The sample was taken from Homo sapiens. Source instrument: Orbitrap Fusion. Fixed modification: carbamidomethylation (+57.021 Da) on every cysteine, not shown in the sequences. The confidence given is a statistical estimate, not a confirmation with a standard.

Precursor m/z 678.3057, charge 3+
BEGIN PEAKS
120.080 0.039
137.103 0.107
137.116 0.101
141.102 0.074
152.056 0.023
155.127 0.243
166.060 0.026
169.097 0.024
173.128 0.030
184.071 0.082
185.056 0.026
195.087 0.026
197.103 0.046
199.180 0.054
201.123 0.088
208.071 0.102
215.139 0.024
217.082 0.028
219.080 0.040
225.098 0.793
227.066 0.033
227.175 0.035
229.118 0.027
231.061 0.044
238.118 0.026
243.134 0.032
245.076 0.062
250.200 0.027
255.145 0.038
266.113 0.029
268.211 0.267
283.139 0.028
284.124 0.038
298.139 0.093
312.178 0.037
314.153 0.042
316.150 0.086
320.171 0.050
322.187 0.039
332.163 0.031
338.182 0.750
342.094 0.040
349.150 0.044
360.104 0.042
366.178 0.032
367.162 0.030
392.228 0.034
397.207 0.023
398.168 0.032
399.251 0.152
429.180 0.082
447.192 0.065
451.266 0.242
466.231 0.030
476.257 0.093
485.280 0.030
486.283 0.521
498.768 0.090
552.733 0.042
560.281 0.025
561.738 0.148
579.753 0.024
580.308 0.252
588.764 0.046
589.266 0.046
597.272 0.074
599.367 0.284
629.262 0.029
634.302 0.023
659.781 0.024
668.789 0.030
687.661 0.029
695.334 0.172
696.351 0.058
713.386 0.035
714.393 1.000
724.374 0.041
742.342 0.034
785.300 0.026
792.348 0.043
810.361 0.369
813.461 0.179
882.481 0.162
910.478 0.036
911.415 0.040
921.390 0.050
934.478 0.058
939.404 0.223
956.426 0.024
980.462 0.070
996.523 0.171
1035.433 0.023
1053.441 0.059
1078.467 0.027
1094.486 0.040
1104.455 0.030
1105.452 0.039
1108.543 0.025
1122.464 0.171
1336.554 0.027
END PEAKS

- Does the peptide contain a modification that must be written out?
  Yes, phosphorylation on S10 and a heavy SILAC label on K17.

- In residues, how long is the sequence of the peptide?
  Number of residues: 17.

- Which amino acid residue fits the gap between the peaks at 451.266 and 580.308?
  For a gap of 129.042, the match is glutamate (E), with residue mass 129.043.

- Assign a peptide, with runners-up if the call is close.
  SHILEDDENS(+79.97)VDISMLK(+8.01)
Probability: 99%

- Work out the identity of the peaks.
    137.116 y1-H2O+
  155.127 y1+
  173.128 internal IS-CO
  197.103 a2+
  199.180 internal IL-CO
  201.123 internal IS
  215.139 internal LE-CO
  217.082 internal ED-CO
  219.080 internal SM
  225.098 b2+
  227.066 internal ED-H2O
  227.175 internal IL
  229.118 internal DI
  231.061 internal DD
  243.134 internal LE
  245.076 internal ED
  250.200 y2-H2O+
  268.211 y2+
  298.139 internal DIS-H2O
  314.153 internal ISM-H2O
  316.150 internal DIS
  320.171 b3-H2O+
  332.163 internal ISM
  338.182 b3+
  342.094 internal EDD-H2O
  360.104 internal EDD
  399.251 y3+
  447.192 internal DISM
  451.266 b4+
  486.283 y4+
  498.768 y9-H3PO4++
  561.738 b10-H3PO4++
  580.308 b5+
  599.367 y5+
  668.789 b12-H3PO4++
  695.334 b6+
  714.393 y6+
  792.348 b7-H2O+
  810.361 b7+
  813.461 y7+
  882.481 y8-H3PO4+
  911.415 a8+
  921.390 b8-H2O+
  939.404 b8+
  980.462 y8+
  996.523 y9-H3PO4+
  1035.433 b9-H2O+
  1053.441 b9+
  1122.464 b10-H3PO4+
  1336.554 b12-H3PO4+

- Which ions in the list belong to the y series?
  y1, y2, y3, y4, y5, y6, y7 and y8.

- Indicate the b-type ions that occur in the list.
  b2, b3, b4, b5, b6, b7, b8 and b9.

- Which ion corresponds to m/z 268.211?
  It is y2+ at m/z 268.211: the last 2 residues (LK), charge 1+.

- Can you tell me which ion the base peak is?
  That's y6+ at m/z 714.393, in other words the last 6 residues (DISMLK), charge 1+.